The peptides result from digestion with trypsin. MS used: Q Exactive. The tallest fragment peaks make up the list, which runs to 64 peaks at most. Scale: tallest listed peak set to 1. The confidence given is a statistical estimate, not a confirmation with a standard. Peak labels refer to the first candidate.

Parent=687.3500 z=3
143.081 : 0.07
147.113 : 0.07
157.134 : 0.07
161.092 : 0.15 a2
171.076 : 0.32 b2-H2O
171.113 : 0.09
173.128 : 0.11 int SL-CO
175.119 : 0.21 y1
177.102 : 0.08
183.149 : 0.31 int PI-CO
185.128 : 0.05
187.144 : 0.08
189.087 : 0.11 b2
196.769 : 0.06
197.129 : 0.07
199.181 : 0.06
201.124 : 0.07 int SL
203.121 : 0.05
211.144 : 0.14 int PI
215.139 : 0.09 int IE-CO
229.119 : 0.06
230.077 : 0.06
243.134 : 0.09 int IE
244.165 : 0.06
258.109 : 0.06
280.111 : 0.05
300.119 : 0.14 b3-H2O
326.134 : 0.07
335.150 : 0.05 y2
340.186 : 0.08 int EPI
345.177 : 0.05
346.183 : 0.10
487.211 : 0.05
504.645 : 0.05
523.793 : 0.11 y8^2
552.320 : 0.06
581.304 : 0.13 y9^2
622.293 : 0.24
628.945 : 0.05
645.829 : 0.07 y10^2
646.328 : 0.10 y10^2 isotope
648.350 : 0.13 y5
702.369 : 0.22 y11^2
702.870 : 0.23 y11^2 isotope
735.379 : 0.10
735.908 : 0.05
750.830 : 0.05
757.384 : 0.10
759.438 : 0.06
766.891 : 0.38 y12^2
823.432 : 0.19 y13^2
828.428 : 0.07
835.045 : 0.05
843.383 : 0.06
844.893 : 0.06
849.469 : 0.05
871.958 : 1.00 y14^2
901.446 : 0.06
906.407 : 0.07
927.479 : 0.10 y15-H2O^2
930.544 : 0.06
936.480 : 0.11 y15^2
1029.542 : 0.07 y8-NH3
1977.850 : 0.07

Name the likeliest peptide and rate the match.
TSEPIEIEDRLESLIC(cam)R
Match probability: 0.99
Alternative assignments: none found

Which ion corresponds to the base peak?
Peak at m/z 871.958, assigned y14^2: the last 14 residues (PIEIEDRLESLICR), charge 2+.

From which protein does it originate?
MIF4G domain-containing protein (LOC127374963, A0A8C4EF64), residues 36 to 52.

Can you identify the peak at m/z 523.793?
Identity of m/z 523.793: y8^2 - the last 8 residues (RLESLICR), charge 2+.

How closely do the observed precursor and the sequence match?
Theoretical m/z = 687.3491, thus error = +1.3 ppm.